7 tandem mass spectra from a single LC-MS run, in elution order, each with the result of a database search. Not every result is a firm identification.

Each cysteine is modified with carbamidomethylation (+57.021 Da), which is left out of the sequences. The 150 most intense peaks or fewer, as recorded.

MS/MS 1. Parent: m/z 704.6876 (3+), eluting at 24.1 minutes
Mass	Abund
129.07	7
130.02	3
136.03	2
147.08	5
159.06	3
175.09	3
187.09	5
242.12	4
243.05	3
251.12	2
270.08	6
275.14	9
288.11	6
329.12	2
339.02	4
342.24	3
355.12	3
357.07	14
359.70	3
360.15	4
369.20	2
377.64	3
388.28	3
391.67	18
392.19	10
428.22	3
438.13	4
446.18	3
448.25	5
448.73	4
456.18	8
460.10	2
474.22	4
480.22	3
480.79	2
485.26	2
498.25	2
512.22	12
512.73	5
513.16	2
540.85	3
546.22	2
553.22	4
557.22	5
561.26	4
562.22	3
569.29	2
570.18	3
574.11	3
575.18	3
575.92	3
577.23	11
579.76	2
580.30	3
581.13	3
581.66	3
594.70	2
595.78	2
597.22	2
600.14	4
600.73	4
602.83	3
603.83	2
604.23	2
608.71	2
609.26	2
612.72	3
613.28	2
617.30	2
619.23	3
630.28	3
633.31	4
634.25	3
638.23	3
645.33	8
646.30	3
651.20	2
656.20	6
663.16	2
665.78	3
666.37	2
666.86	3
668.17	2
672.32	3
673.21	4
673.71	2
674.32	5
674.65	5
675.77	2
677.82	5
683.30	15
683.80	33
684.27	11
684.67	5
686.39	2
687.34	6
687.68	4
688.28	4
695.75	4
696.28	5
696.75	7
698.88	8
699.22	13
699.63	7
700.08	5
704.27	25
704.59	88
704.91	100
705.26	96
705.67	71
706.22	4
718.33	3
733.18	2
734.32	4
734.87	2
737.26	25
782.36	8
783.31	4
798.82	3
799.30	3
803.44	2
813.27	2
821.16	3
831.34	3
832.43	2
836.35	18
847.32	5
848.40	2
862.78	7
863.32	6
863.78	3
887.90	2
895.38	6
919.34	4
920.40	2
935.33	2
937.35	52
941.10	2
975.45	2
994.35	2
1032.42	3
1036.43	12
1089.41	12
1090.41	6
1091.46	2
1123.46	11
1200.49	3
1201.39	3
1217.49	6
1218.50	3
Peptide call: M[+15.9949]RELVHIQGGQCGNQIGAK - 0.60 or M[+15.9949]REIVHIQGGQCGNQIGAK - 0.40
The sequence fits with Ile and with Leu.
What each peak is (first sequence):
y1-H2O 129.07
y1 147.08
y3 275.14
y4 388.28
b6++ 391.67
b7++ 448.25
b8++ 512.22
b4 546.22
y6 630.28
b5 645.33
b5 13C 646.30
y7 687.34
prec-H2O+++ 698.88
b6 782.36
b6 13C 783.31
y8 847.32
y8 13C 848.40
b15++ 862.78
b7 895.38
y9 975.45
y10 1032.42
y11 1089.41
y11 13C 1090.41
y12 1217.49
y12 13C 1218.50

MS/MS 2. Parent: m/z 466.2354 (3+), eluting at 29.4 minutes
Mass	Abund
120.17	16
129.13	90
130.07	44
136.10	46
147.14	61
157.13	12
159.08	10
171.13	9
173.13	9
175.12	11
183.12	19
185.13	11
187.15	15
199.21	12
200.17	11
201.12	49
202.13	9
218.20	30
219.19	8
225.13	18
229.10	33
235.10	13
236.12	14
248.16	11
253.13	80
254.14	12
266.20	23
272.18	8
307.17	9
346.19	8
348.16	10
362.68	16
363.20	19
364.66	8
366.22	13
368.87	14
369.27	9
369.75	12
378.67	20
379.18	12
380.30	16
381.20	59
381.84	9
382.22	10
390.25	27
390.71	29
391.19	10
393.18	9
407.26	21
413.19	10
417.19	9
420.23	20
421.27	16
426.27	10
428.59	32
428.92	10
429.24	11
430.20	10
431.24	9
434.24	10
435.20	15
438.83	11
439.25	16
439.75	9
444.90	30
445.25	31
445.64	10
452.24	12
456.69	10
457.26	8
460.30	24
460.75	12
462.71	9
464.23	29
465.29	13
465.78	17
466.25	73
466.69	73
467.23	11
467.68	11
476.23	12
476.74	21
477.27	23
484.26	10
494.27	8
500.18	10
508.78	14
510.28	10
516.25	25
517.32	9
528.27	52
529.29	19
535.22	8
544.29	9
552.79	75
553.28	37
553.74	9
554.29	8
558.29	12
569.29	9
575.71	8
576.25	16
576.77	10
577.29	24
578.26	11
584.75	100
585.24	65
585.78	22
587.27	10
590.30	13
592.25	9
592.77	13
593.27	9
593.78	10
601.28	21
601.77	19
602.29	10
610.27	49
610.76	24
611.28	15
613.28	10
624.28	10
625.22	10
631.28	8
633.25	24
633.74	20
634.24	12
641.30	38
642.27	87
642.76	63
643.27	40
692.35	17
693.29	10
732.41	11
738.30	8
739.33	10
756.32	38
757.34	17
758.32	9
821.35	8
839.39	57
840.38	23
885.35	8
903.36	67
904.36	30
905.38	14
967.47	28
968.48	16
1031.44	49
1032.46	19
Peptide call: IDHKFDLM[+15.9949]YAK - 0.85
Calculated monoisotopic mass: 1395.6857 Da
What each peak is:
y1-H2O 129.13
imm(Y) 136.10
y1 147.14
a2 201.12
y2 218.20
b2 229.10
b3-H2O 348.16
y3-H2O 363.20
b3 366.22
y6++ or b6++ 378.67
y3 381.20
y10+++ 428.59
b7++ 435.20
y7++ 452.24
b4-H2O 476.23
b4 494.27
b8++ 508.78
y8++ 516.25
y4 528.27
y4 13C 529.29
y9++ 584.75
b9++ 590.30
y5 or b5 641.30
y10++ 642.27
y6 or b6 756.32
y7 903.36
y7 13C 904.36
y8 1031.44
y8 13C 1032.46

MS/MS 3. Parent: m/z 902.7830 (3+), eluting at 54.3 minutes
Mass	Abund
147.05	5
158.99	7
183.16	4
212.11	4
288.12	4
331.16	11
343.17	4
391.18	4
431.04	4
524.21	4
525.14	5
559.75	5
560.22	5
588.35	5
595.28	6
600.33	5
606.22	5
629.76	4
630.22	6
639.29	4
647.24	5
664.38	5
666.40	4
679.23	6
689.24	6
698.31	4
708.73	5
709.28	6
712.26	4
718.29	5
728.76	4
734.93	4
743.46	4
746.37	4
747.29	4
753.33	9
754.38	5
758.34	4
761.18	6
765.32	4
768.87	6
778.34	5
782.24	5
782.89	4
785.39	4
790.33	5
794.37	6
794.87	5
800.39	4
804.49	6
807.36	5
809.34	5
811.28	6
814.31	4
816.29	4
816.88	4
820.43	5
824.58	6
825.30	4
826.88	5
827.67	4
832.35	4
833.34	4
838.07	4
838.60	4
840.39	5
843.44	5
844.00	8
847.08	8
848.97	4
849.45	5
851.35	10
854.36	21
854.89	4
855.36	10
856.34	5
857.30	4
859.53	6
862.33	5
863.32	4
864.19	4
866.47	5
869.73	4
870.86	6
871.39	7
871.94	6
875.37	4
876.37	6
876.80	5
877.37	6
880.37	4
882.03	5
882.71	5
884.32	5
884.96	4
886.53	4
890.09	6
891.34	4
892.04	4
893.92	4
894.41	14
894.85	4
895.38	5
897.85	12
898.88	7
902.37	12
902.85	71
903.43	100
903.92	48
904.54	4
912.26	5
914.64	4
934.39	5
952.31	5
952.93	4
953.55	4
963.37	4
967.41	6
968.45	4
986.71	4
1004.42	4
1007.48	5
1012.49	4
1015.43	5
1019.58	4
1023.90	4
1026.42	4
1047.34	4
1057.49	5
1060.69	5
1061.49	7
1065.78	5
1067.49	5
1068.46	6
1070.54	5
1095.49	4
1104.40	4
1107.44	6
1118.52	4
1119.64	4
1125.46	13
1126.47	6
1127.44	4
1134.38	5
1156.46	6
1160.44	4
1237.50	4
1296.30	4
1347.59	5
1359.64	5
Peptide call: not identified

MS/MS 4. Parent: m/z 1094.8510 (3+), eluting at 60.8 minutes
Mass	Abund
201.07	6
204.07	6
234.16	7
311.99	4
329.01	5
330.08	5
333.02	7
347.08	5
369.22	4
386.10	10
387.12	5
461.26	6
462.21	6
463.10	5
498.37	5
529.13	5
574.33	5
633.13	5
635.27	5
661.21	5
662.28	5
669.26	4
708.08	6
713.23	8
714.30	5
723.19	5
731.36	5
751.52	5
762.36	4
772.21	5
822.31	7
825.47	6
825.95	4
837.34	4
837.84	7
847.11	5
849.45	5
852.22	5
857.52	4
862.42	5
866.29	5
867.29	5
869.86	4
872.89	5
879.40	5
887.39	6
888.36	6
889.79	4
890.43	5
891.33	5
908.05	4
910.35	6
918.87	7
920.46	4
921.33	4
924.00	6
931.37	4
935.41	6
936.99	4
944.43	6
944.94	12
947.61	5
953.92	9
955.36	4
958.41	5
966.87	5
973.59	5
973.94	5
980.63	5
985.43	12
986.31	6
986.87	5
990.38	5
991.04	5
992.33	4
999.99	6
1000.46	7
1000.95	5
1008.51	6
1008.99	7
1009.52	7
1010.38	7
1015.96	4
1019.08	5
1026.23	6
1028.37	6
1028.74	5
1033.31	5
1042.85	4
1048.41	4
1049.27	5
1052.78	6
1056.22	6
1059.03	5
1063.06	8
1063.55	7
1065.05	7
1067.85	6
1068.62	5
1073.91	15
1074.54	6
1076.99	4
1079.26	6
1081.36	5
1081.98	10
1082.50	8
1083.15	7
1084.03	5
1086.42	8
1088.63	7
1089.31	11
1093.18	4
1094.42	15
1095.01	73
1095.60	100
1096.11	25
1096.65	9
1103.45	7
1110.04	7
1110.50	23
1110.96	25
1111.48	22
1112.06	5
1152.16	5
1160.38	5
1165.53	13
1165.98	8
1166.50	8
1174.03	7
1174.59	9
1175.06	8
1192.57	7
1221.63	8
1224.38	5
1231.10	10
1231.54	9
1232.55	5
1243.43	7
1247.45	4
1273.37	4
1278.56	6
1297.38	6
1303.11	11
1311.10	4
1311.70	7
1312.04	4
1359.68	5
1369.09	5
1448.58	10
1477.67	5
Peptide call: EAEGCDCLQGFQLTHSLGGGTGSGMGTLLISK at M+1 - 0.45 or EAEGCDCLQGFQ[+0.9840]LTHSLGGGTGSGMGTLLISK - 0.30
The 1 Da shift has two readings: isotope or deamidation.
What each peak is (first sequence):
b2 201.07
y2 234.16
b3 330.08
y3 347.08
b5-H2O 529.13
b6 662.28
y7 731.36
b7 822.31
y8 862.42
y19++ 887.39
b8 935.41
b17++ 973.94
y11 1063.55
y22++ 1081.98
y24-H2O++ or y24-NH3++ 1165.53
y24++ 1174.59
y13 1221.63
y25++ 1231.10
y14 1278.56
y28++ or y16 1448.58

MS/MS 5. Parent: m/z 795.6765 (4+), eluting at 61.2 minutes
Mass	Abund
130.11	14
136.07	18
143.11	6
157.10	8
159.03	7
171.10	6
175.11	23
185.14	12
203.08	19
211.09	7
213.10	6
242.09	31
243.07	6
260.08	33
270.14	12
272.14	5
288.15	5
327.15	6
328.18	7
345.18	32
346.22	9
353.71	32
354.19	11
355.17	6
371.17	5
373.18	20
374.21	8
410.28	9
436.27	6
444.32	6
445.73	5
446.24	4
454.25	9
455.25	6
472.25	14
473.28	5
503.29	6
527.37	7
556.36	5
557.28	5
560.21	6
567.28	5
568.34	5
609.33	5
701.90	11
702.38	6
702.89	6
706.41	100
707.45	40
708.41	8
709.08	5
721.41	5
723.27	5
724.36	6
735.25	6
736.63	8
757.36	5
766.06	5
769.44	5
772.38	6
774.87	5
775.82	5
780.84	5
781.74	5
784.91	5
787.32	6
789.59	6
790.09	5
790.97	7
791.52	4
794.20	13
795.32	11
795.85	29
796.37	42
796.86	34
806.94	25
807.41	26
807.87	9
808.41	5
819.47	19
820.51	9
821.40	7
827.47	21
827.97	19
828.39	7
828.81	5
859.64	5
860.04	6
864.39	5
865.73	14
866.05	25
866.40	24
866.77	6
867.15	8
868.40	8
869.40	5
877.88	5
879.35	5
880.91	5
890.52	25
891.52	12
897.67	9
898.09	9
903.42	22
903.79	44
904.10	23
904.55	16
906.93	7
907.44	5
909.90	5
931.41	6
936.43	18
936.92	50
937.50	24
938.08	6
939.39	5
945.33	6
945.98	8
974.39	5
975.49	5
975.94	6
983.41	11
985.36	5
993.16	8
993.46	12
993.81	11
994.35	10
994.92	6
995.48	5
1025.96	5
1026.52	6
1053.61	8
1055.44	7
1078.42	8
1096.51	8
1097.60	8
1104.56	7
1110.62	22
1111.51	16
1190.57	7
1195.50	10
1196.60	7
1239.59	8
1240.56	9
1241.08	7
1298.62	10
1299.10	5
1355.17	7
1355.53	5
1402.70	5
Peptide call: unknown

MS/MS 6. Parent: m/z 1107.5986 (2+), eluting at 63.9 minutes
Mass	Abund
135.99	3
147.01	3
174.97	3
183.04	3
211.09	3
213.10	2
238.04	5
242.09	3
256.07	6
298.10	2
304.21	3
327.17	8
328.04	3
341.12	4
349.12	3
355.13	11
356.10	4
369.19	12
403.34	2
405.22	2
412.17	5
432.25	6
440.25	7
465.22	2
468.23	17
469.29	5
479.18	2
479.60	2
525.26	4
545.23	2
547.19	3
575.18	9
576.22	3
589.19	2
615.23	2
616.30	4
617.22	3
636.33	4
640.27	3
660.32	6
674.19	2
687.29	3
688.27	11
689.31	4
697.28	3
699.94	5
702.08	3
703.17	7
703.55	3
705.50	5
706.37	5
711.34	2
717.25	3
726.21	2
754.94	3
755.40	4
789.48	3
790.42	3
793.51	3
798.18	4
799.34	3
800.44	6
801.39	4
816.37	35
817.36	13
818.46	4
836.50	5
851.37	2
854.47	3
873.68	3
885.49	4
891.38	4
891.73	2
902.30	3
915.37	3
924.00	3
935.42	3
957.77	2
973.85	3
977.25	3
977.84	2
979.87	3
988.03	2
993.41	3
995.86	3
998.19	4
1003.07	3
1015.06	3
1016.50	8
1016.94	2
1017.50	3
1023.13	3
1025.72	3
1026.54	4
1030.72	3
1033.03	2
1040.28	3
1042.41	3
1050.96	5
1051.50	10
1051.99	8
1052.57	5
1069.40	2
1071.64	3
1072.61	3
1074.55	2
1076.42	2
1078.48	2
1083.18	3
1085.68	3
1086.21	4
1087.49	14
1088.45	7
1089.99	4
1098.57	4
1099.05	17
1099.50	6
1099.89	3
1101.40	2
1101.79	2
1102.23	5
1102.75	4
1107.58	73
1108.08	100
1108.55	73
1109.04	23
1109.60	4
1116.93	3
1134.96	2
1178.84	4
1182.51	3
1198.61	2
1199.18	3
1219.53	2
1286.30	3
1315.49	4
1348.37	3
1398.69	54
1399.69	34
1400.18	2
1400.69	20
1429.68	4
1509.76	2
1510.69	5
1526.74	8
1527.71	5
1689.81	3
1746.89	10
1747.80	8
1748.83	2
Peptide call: no peptide assigned

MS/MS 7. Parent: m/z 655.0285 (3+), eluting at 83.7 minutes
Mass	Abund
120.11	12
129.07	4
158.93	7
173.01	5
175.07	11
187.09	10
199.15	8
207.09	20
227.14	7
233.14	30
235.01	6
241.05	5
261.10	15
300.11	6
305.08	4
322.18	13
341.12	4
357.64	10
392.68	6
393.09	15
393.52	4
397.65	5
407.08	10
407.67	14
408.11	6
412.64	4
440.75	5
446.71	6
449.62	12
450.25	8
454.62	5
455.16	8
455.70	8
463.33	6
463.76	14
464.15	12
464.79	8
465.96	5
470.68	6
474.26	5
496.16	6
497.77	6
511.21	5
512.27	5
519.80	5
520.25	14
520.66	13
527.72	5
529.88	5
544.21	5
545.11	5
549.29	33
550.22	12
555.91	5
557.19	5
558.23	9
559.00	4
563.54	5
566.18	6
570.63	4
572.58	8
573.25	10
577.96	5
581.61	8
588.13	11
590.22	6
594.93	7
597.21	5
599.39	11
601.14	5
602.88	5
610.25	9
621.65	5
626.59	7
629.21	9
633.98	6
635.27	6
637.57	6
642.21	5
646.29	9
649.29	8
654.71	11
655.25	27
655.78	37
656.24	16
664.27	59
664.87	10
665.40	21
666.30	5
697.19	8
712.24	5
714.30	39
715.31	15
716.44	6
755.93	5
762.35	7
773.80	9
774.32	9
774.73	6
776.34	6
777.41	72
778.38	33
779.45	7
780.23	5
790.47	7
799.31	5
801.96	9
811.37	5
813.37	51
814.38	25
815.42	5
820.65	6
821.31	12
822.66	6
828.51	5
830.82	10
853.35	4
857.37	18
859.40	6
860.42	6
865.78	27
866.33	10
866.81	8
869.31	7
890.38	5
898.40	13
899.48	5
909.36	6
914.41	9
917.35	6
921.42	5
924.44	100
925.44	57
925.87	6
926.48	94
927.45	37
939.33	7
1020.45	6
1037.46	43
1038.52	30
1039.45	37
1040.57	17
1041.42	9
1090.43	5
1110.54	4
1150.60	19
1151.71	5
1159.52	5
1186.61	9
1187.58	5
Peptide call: D[+14.0157]VNKQDVLLFIDNIFR - 0.55 or DVNK[+14.0157]QDVLLFIDNIFR - 0.25
Positional isomers that this scan does not fully resolve.
What each peak is (first sequence):
imm(F) 120.11
y1 175.07
y2-NH3 305.08
y2 322.18
b6++ 357.64
b7++ 407.08
b8++ 463.76
b9++ 520.25
y4 549.29
y4 13C 550.22
b5 599.39
y5-H2O 646.29
prec-H2O+++ 649.29
y5 664.27
b6 714.30
b6 13C 715.31
y6 777.41
y6 13C 778.38
b7 813.37
b7 13C 814.38
b14++ 821.31
y7 924.44
y7 13C 925.44
b8 926.48
b8 13C 927.45
y8 1037.46
y8 13C 1038.52
b9 1039.45
b9 13C 1040.57
y9 1150.60
y9 13C 1151.71
b10 1186.61
b10 13C 1187.58

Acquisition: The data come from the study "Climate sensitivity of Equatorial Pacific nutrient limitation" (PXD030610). Sample details: organism: marine plankton community; material: filtered near-surface seawater particles. Proteolysis: trypsin. These are HCD spectra acquired on Orbitrap Fusion. MS2 resolution: low (0.5 m/z tolerance).